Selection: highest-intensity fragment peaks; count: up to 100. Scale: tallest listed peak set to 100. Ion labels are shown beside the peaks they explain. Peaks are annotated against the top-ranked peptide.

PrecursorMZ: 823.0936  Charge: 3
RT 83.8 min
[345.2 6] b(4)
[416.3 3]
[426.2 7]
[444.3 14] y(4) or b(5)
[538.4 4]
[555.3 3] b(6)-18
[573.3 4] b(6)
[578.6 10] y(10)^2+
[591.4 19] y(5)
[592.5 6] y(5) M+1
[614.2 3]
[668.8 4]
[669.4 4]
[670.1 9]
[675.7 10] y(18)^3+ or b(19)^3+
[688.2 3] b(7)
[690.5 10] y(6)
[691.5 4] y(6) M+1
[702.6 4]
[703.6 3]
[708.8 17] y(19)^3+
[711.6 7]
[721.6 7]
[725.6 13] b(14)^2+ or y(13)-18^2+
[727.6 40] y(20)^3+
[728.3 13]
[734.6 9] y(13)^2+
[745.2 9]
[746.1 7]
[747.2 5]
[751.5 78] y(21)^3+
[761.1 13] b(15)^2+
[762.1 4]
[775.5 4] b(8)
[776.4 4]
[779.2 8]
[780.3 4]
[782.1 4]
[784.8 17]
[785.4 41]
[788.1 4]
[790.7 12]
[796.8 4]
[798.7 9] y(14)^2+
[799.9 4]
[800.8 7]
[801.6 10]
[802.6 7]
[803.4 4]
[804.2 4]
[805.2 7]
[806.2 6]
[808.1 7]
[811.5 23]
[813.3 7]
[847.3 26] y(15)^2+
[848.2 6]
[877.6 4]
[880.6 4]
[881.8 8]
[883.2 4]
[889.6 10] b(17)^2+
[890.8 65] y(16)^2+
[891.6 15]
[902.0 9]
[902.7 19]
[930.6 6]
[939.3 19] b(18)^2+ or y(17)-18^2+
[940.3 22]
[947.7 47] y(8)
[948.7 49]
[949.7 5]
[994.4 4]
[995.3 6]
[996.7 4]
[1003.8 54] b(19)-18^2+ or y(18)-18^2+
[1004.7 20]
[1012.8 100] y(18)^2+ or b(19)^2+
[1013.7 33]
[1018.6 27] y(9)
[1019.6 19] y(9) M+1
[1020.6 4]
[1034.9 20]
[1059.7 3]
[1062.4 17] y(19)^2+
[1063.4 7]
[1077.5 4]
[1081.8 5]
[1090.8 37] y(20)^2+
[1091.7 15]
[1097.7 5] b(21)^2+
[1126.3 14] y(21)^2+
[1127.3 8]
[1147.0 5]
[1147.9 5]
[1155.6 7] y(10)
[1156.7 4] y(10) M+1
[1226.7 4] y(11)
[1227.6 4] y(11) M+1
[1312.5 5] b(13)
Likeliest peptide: DTAGVEDSPKLQAHAEQVFGLVR (prob. 0.99)
Modifications: none | Calculated mass: 2466.2503 Da | Cleavages seen: 15 of 22 | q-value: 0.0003

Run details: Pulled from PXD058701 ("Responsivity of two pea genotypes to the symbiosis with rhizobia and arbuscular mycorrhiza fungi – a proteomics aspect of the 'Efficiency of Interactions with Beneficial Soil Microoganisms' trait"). Taxon: Lathyrus oleraceus. Sample details: strain: k-3358 (low responsive); material: root; treatment: non-inoculated control; time: 4 weeks growth; medium: non-sterile soil. Protein cleavage by trypsin. For these measurements the instrument was LTQ Orbitrap and fragmentation was done by CID. The fragment scans are low resolution (about ±0.5 m/z).